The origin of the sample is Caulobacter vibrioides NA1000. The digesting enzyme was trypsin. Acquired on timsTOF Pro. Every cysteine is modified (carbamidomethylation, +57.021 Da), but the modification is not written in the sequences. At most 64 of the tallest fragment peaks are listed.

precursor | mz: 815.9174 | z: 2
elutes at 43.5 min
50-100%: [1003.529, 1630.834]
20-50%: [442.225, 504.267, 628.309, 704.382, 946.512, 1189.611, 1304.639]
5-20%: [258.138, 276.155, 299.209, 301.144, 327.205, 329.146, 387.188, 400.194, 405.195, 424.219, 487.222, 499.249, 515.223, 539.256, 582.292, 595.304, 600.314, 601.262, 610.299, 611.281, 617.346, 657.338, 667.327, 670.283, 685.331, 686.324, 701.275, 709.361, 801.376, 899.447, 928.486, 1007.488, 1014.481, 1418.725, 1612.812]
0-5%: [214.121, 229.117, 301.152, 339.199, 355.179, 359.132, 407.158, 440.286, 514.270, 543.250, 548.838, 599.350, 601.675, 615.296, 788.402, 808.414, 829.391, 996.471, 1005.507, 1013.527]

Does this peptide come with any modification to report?
The answer is no.

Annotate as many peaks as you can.
276.155: y2; 405.195: y3; 504.267: y4; 617.346: y5; 704.382: y6; 946.512: y8; 1003.529: y9; 1189.611: y10; 595.304: y10++; 1304.639: y11; 709.361: y12++; 214.121: b3; 327.205: b4; 442.225: b5; 628.309: b6; 685.331: b7; 1014.481: b10; 387.188: y3-H2O; 599.350: y5-H2O; 600.314: y5-NH3; 928.486: y8-H2O; 424.219: b5-H2O; 610.299: b6-H2O; 667.327: b7-H2O; 996.471: b10-H2O; 299.209: a4; 657.338: a7; 1630.834: prec; 229.117: int ID; 359.132: int DWG

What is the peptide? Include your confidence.
GGVIDWGELSLVEEK 99%

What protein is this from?
Methyltransferase (CCNA_01246, A0A0H3C7H4), residues 272 to 286.

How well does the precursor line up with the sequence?
The error is -2.9 ppm relative to the theoretical m/z of 815.9198.